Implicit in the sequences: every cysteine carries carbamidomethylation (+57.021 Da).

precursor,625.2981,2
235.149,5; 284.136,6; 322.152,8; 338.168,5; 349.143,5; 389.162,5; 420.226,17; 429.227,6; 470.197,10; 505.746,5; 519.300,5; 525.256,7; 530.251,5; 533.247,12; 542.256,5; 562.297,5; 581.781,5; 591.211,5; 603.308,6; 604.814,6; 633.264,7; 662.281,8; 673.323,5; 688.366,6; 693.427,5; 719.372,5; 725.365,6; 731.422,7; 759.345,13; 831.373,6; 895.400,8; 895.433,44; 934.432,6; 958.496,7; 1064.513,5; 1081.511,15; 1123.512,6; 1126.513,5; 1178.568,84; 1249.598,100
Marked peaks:
m/z 1249.598: prec
m/z 1178.568: y10
m/z 895.433: y8
m/z 420.226: y3
m/z 1081.511: y9
m/z 519.300: y4
Proposed peptides:
- APWDGGFVWSK - strong
Modified residues: none
Elemental formula: C61H80N14O15
Theoretical neutral mass: 1248.5928 Da
Precursor mass error: -8.9 ppm
Matched intensity: 55%
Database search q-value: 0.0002
Measured neutral mass: 1248.582 Da
Order taken from the database: D4-F7, W9-K11

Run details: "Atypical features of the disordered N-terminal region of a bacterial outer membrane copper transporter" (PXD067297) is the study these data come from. The sample was sourced from Caulobacter vibrioides NA1000. Experimental condition: strain: NA1000; medium: PYE. Digest: trypsin. The instrument used was timsTOF Pro.